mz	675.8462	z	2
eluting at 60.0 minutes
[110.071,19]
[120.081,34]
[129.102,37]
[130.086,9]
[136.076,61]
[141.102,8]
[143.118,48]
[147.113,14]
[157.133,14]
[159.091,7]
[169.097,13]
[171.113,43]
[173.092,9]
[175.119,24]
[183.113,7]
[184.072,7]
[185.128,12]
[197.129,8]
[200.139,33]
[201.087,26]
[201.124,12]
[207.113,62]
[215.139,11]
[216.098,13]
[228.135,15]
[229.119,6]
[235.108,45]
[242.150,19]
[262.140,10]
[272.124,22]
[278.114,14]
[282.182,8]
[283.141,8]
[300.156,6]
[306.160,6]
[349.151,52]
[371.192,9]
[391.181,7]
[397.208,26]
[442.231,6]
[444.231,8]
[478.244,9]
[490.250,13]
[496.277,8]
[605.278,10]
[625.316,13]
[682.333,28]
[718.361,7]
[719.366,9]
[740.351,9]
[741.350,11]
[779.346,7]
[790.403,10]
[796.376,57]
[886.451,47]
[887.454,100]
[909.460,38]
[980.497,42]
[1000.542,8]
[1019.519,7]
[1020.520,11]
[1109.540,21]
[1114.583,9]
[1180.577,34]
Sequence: AVAEALNGFTAMR (prob. 99%)
Molecular formula: C58H95N17O18S | Theoretical neutral mass: 1349.6762 Da | Matched intensity: 36% | Backbone bonds with an ion: 10 of 12
Assigned peaks:
ion	m/z
y7	796.376
a2	143.118
b2	171.113
y9	980.497
y8	909.460
y11	1180.577
imm. F	120.081
y6	682.333
y1	175.119
internal AEA	272.124
y10	1109.540
b3	242.150
y5	625.316
b4	371.192
y4	478.244
y7-NH3	779.346
b5	442.231
internal VAE	300.156
y2	306.160

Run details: The proteins had been digested by trypsin. Measured on Orbitrap Exploris 480 (HCD).